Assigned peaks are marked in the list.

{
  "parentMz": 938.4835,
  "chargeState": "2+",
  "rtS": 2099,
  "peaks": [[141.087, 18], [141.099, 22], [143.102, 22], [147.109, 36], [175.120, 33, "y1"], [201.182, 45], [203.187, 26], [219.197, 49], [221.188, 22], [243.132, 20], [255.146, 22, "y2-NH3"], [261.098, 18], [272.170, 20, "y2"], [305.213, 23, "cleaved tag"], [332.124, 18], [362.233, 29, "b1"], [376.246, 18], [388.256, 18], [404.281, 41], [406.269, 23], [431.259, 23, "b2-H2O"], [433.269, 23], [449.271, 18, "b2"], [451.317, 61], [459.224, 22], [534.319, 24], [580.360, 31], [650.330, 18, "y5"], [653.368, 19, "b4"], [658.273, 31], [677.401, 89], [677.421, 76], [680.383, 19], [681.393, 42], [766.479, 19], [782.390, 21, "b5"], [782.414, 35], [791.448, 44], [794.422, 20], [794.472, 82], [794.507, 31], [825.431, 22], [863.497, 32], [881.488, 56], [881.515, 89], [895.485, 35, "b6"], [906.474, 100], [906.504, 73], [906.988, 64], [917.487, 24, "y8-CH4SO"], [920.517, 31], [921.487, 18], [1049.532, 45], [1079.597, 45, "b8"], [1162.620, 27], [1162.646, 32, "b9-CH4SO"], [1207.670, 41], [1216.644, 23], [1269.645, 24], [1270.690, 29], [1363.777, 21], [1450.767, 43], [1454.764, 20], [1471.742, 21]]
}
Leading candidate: [+304.2054]-GSFGELALM[+15.9949]YNTPR - 0.90
Mods: an iTRAQ 8-plex tag on the N-terminus and oxidation on M9
Theoretical neutral mass: 1874.9503 Da
Mass error: +1.1 ppm
Matched intensity: 17%
Bond coverage: 9 of 13
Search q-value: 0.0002
Order not fixed by the main ion series: F3-G4, A7-L8, Y10-T12

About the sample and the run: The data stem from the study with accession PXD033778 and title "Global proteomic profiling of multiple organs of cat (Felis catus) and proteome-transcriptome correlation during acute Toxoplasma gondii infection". organism=Felis catus. Recorded for this sample: time: 7 days post-infection. Digestion was done with trypsin. The measurements were made on TripleTOF 5600.